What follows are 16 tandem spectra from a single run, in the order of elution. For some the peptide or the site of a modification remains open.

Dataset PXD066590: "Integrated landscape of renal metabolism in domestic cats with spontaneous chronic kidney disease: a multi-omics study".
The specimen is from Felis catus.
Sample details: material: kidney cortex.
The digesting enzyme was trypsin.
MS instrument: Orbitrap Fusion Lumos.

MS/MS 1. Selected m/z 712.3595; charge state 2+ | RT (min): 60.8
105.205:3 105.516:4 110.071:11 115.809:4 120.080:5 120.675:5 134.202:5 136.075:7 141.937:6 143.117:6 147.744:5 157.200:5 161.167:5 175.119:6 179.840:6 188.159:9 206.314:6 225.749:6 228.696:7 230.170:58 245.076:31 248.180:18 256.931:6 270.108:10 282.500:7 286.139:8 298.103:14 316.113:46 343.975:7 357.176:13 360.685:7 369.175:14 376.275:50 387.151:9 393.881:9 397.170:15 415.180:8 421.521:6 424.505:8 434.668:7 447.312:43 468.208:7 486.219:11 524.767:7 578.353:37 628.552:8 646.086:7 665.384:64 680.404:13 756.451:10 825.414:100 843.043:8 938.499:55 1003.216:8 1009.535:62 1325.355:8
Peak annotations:
825.414  y5
665.384  y4
1009.535  y7
230.170  intact tag
938.499  y6
376.275  y1
316.113  b3
447.312  y2
578.353  y3
245.076  b2
397.170  b4-H2O
298.103  b3-H2O
357.176  internal-DAVA
486.219  b5
286.139  internal-DAV
415.180  b4
468.208  b5-H2O
Match: EDAVALC[+57.0215]SMAK[+229.1629]
Estimated confidence: confident
Modifications: carbamidomethylation on C7 and a TMT 6/10/11-plex tag on K11
Explained intensity: 68%

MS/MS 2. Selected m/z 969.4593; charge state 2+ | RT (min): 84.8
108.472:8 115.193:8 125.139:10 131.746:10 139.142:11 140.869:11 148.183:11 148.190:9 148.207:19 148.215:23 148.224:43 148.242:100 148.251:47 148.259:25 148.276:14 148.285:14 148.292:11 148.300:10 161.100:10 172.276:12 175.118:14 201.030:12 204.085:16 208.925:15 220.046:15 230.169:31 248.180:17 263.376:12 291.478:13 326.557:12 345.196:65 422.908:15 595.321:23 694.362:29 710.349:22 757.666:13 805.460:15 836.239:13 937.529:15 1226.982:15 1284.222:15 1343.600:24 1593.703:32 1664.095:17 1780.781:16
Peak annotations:
345.196  b1
1593.703  y14
230.169  intact tag
694.362  b4
1343.600  b10
595.321  y5
710.349  y6
175.118  y1
Match: [+229.1629]-N[+0.9840]SYVAGQYDDVASYR
Estimated confidence: tentative

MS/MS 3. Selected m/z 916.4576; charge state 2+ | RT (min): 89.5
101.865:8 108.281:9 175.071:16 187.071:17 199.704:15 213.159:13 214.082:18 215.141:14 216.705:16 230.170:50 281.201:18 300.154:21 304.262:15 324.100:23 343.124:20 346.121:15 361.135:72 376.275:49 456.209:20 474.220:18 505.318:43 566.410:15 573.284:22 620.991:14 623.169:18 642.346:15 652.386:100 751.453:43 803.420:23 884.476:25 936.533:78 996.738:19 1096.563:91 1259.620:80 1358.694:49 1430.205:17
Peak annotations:
652.386  y3
1096.563  y7
1259.620  y8
936.533  y6
361.135  b4
230.170  intact tag
376.275  y1
1358.694  y9
751.453  y4
505.318  y2
324.100  internal-YC[+57.0215]
573.284  b6
300.154  internal-GEI
343.124  b4-H2O
456.209  b5-H2O
214.082  b3-H2O
474.220  b5
187.071  internal-GE
175.071  b2
213.159  internal-IV
Match: SSGEIVYC[+57.0215]GQVFEK[+229.1629]
Estimated confidence: confident
Modifications: carbamidomethylation on C8 and a TMT 6/10/11-plex tag on K14
Explained intensity: 77%

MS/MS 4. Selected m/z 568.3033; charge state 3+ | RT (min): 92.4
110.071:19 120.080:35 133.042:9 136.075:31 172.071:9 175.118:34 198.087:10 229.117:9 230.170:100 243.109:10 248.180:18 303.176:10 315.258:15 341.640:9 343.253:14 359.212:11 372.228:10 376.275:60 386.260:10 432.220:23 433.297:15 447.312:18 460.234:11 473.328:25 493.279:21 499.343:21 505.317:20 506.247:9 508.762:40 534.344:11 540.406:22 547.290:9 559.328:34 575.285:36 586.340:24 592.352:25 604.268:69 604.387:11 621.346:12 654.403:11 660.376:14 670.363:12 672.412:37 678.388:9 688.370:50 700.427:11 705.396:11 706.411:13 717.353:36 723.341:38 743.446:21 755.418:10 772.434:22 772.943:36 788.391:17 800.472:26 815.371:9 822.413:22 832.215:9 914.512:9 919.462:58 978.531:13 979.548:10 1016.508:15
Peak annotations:
230.170  intact tag
604.268  y6
672.412  b4
717.353  y7
175.118  y1
559.328  b3
800.472  b6
432.220  y4
743.446  b5
788.391  y8
359.212  b1
654.403  b4-H2O
303.176  y3
243.109  internal-AGN
914.512  b7
Match: [+229.1629]-ELSLAGNALGDEGAR at M+1
Estimated confidence: confident
Modifications: a TMT 6/10/11-plex tag on the N-terminus
Explained intensity: 32%

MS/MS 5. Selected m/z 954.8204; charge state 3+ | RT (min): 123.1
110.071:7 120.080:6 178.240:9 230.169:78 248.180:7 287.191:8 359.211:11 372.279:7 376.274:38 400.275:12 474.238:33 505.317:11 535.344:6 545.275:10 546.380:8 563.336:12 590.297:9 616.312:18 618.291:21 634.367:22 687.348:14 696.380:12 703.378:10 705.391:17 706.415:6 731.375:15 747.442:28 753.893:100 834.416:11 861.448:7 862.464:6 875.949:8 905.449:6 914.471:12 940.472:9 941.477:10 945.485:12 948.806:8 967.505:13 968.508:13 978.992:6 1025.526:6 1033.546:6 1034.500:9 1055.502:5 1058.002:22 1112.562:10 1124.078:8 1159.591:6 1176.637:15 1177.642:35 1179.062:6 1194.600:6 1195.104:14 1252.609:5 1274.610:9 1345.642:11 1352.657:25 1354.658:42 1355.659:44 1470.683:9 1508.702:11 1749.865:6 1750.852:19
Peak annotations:
753.893  b10^2
230.169  intact tag
1355.659  y9
376.274  y1
474.238  b2
747.442  y4
1058.002  b15^2
616.312  b4
1195.104  y17^2 iso1
687.348  b5
696.380  b9^2
914.471  y11^2
505.317  y2
834.416  b6
359.211  b1
545.275  b3
1112.562  y7
1034.500  b8
1470.683  y10
948.806  precursor-NH3^3
905.449  b7
1025.526  y6
1194.600  y17^2
862.464  y5
1749.865  b12
978.992  y12^2
1179.062  b17^2
120.080  immonium F
Match: [+229.1629]-EDAAAFAEK[+229.1629]N[+0.9840]GWSYDIEEK[+229.1629] at M+1
Estimated confidence: fairly confident
Modifications: a TMT 6/10/11-plex tag on the N-terminus, a TMT 6/10/11-plex tag on K9, deamidation on N10 and a TMT 6/10/11-plex tag on K19
Explained intensity: 55%

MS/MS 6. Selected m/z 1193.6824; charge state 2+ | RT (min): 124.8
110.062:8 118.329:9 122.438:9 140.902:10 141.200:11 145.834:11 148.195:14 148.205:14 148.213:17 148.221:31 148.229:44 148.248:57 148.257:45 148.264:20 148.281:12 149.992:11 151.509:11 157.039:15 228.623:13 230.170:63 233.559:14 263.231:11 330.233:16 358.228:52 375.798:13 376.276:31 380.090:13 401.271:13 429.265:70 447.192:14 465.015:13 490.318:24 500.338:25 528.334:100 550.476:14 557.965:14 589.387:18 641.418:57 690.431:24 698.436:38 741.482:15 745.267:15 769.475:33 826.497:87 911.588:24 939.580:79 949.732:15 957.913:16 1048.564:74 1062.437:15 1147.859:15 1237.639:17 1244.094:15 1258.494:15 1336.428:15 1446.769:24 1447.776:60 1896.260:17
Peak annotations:
528.334  b3
826.497  b7
939.580  b8
1048.564  y7
429.265  b2
230.170  intact tag
1447.776  y11 iso1
641.418  b4
358.228  b1
698.436  b5
769.475  b6
376.276  y1
500.338  a3
490.318  y2
690.431  y4
911.588  a8
1446.769  y11
589.387  y3
330.233  a1
741.482  a6
401.271  a2
Match: [+229.1629]-QAVLGAGLPLSTPC[+57.0215]TTVNK[+229.1629] at M+1
Estimated confidence: confident
Modifications: a TMT 6/10/11-plex tag on the N-terminus, carbamidomethylation on C14 and a TMT 6/10/11-plex tag on K19
Explained intensity: 60%

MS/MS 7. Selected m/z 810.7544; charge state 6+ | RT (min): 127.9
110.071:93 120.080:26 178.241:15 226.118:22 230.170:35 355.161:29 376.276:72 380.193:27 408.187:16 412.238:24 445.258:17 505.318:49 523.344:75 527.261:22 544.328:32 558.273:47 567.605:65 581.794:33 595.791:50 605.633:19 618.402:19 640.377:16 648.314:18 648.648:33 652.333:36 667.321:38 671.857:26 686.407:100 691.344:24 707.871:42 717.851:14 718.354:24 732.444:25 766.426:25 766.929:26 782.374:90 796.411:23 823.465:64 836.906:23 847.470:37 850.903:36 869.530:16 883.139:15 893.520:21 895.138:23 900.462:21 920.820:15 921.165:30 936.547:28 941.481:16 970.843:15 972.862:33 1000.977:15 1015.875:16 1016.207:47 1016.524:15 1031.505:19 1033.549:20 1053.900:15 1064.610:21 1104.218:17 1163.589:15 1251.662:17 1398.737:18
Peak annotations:
686.407  y3
110.071  immonium H
782.374  b11^2
523.344  y2
376.276  y1
567.605  b12^3
823.465  y4
595.791  b8^2
1016.207  y22^3 iso1
667.321  b15^3
850.903  b12^2
652.333  b9^2
230.170  intact tag
648.648  b14^3 iso1
972.862  y21^3
544.328  b3
355.161  internal-PQE
936.547  y5
380.193  internal-EHI
120.080  immonium F
766.929  y10^2 iso1
766.426  y10^2
718.354  b10^2 iso1
412.238  y4^2
796.411  b5
895.138  b19^3
226.118  internal-PQ
527.261  b7^2
1064.610  y6
1031.505  y15-NH3^2
648.314  b14^3
445.258  b2
1015.875  y22^3
883.139  y18^3
717.851  b10^2
Match: [+229.1629]-NTVHDQEHIMEHLEGVINK[+229.1629]PEAEMSPQELQLHYFK[+229.1629] at M+1
Estimated confidence: confident
Modifications: a TMT 6/10/11-plex tag on the N-terminus, a TMT 6/10/11-plex tag on K19 and a TMT 6/10/11-plex tag on K35
Explained intensity: 67%

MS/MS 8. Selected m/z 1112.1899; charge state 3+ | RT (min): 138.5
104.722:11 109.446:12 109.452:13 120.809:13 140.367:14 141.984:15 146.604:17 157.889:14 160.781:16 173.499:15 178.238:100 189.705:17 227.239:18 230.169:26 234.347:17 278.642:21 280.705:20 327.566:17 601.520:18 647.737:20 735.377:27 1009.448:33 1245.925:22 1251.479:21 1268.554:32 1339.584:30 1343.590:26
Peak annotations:
1009.448  y9
1268.554  y11
1339.584  y12
735.377  y7
230.169  intact tag
1343.590  b9
Match: [+229.1629]-QFANSC[+57.0215]YQDPVTLQLAC[+57.0215]VC[+57.0215]NPGYVGSR at M+1
Estimated confidence: tentative
Lower-ranked matches: [+229.1629]-QFANSC[+57.0215]YQDPVTLQ[+0.9840]LAC[+57.0215]VC[+57.0215]NPGYVGSR (doubtful)
The 1 Da shift has two readings: isotope or deamidation.

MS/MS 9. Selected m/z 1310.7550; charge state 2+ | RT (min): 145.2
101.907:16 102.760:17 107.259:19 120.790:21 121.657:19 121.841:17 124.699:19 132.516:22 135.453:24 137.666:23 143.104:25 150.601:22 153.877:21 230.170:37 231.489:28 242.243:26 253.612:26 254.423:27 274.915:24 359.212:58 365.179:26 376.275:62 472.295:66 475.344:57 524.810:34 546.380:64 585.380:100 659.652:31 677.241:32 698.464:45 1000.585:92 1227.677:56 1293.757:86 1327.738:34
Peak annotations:
585.380  b3
1000.585  y7
1293.757  y10
472.295  b2
546.380  y3
376.275  y1
359.212  b1
475.344  y2
1227.677  b10
698.464  b4
230.170  intact tag
Match: [+229.1629]-EIIITAGGENVPPVPIEDAVK[+229.1629] at M+1
Estimated confidence: confident
Modifications: a TMT 6/10/11-plex tag on the N-terminus and a TMT 6/10/11-plex tag on K21
Explained intensity: 57%

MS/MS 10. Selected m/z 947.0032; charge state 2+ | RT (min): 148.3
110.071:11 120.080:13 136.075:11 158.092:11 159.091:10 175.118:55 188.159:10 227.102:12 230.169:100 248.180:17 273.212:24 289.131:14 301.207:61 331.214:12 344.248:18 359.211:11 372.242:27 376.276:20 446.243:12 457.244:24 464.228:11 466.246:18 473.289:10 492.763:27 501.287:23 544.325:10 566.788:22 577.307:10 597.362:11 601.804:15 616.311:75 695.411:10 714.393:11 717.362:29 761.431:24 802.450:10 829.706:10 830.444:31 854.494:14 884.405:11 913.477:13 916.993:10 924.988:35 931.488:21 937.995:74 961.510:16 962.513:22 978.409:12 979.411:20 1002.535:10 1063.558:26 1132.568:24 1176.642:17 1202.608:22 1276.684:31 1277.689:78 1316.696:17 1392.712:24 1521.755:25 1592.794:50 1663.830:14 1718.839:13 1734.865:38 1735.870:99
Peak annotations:
230.169  intact tag
1277.689  y12 iso1
616.311  b4
937.995  precursor-NH3^2
301.207  b1
175.118  y1
830.444  b6
1276.684  y12
717.362  b5
372.242  b2
273.212  a1
761.431  y7
501.287  b3
1202.608  b10
962.513  y9 iso1
931.488  b7
344.248  a2
961.510  y9
289.131  y2-NH3
913.477  b7-H2O
158.092  y1-NH3
464.228  y4
577.307  y5
802.450  a6
473.289  a3
1002.535  b8
Match: [+229.1629]-AAEDTLTAEALLSAMR at M+1
Estimated confidence: confident
Modifications: a TMT 6/10/11-plex tag on the N-terminus
Explained intensity: 52%

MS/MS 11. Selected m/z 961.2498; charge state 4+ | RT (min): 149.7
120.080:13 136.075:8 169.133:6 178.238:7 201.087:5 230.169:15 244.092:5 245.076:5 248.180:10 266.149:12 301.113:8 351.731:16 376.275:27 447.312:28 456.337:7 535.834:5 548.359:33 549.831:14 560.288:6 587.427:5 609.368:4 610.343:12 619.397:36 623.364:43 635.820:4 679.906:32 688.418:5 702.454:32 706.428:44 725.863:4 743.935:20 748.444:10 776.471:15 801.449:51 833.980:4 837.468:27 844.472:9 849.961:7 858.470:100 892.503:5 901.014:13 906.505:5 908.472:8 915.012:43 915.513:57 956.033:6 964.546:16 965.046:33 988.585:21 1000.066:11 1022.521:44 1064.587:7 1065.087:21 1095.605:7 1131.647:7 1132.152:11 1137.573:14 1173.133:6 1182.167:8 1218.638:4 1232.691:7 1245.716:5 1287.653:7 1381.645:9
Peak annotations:
858.470  b11^2
915.513  b12^2 iso1
801.449  b10^2
706.428  y5
915.012  b12^2
623.364  b7^2
619.397  y4
548.359  y3
965.046  b13^2 iso1
679.906  b8^2
702.454  b2
447.312  y2
837.468  y6
376.275  y1
743.935  b9^2
964.546  b13^2
351.731  b2^2
230.169  intact tag
1137.573  y9
549.831  b6^2
120.080  immonium F
1000.066  b14^2
1381.645  y11
301.113  internal-N[+0.9840]GQ
849.961  b11-NH3^2
1064.587  b15^2
1173.133  b17-NH3^2
560.288  y9-H2O^2
956.033  b13-NH3^2
688.418  y5-H2O
1245.716  b7
587.427  b1
201.087  internal-AE
245.076  internal-DE
906.505  b12-NH3^2
244.092  internal-QD
Match: [+229.1629]-K[+229.1629]DPEGLFLQDNIVAEFSVDEN[+0.9840]GQMSATAK[+229.1629]
Estimated confidence: confident
Modifications: a TMT 6/10/11-plex tag on the N-terminus, a TMT 6/10/11-plex tag on K1, deamidation on N21 and a TMT 6/10/11-plex tag on K29
Explained intensity: 74%

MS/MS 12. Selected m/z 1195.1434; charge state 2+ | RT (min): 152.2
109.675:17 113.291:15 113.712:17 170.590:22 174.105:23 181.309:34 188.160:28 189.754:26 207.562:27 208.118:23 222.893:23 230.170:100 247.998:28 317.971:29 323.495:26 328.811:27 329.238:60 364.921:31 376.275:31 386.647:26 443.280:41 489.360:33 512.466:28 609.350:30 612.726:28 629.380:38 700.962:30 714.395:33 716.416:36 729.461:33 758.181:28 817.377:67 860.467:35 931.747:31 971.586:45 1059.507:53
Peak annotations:
230.170  intact tag
329.238  b1
971.586  y8
443.280  b2
629.380  b4
716.416  b5
860.467  b7
729.461  y6
Match: [+229.1629]-VNSVSSGLAEEDLEILLQSR at M+1
Estimated confidence: fairly confident
Modifications: a TMT 6/10/11-plex tag on the N-terminus
Explained intensity: 32%

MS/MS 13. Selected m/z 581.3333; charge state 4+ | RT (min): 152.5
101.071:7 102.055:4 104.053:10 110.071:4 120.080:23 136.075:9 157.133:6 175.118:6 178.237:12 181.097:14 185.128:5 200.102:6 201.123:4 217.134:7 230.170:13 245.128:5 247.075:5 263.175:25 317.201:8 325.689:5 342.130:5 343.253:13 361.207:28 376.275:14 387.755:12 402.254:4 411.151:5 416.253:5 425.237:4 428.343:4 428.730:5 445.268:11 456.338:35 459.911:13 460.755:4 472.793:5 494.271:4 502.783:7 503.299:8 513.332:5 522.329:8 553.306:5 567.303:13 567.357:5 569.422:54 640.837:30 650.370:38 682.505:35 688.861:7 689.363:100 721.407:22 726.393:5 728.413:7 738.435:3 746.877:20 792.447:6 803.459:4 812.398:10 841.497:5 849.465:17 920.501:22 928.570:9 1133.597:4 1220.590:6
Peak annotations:
689.363  y9^2
569.422  b3
682.505  b4
456.338  b2
640.837  y8^2
120.080  immonium F
746.877  y10^2
459.911  y9^3
343.253  b1
567.303  y7^2
230.170  intact tag
387.755  y4^2
445.268  y5^2
104.053  immonium M
217.134  internal-PF-CO
502.783  y6^2
175.118  y1
245.128  internal-PF
102.055  immonium E
428.343  a2
1133.597  y7
494.271  y6-NH3^2
Match: [+229.1629]-LIILM[+15.9949]DPFEDDLK[+229.1629]ER at M+1
Estimated confidence: fairly confident
Modifications: a TMT 6/10/11-plex tag on the N-terminus, oxidation on M5 and a TMT 6/10/11-plex tag on K13
Explained intensity: 53%

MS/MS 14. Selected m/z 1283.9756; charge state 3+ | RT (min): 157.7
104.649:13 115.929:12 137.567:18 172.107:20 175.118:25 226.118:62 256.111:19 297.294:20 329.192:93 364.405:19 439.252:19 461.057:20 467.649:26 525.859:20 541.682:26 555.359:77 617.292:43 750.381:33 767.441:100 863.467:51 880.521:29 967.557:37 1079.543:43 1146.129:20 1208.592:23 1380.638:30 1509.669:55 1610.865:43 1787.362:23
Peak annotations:
767.441  y7
329.192  y3
555.359  y5
226.118  internal-PQ
1509.669  b11
863.467  b5
617.292  internal-PQYLD
1610.865  y16
1079.543  b7
967.557  y9
750.381  b4
1380.638  b10
880.521  y8
175.118  y1
1208.592  b8
439.252  internal-LDLP
Match: [+229.1629]-VEYELSEEGDEPQYLDLPSTATSVSIPDLLPGR at M+1
Estimated confidence: fairly confident
Modifications: a TMT 6/10/11-plex tag on the N-terminus
Explained intensity: 75%

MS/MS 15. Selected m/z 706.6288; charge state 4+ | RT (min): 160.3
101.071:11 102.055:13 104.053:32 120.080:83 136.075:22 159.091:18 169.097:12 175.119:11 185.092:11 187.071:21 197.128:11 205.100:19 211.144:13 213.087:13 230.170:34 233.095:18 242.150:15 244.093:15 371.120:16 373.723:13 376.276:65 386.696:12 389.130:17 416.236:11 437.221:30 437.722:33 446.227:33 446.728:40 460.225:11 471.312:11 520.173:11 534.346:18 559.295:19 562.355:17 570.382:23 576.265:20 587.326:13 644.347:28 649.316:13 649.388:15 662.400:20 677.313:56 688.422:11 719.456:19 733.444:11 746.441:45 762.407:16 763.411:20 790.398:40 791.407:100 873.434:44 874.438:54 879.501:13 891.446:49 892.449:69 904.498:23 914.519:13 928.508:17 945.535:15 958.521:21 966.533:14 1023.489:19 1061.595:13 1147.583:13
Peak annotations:
791.407  b5
120.080  immonium F
376.276  y1
746.441  y4
230.170  intact tag
644.347  b4
904.498  b6
958.521  y6
559.295  y17^4
159.091  immonium W
562.355  y2
649.388  y3
1147.583  b8
102.055  immonium E
587.326  b3
373.723  y4^2
101.071  immonium Q
Match: [+229.1629]-EEVGFLQDVELQVFPDPSWK[+229.1629] at M+3
Estimated confidence: confident
Modifications: a TMT 6/10/11-plex tag on the N-terminus and a TMT 6/10/11-plex tag on K20
Explained intensity: 34%

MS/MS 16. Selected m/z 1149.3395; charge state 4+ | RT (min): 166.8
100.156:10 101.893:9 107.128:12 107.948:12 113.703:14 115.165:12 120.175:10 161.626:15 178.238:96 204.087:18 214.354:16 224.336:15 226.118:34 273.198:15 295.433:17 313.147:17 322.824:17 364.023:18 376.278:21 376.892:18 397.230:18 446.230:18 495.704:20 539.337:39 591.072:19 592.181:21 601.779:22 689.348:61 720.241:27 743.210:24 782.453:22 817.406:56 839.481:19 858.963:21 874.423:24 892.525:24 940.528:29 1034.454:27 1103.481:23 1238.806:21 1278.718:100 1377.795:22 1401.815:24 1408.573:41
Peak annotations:
1278.718  y10
689.348  b4
817.406  b5
1408.573  b10
539.337  y2
226.118  internal-PQ
940.528  y7
1034.454  b7
874.423  b6
1377.795  y11
782.453  y5
376.278  y1
839.481  y6
Match: [+229.1629]-EC[+57.0215]VAQGC[+57.0215]C[+57.0215]VDLFLFPNQYVDVATLSVVPQLTGGSVYK[+229.1629] at M+2
Estimated confidence: fairly confident
Modifications: a TMT 6/10/11-plex tag on the N-terminus, carbamidomethylation on C2, carbamidomethylation on C7, carbamidomethylation on C8 and a TMT 6/10/11-plex tag on K37
Explained intensity: 44%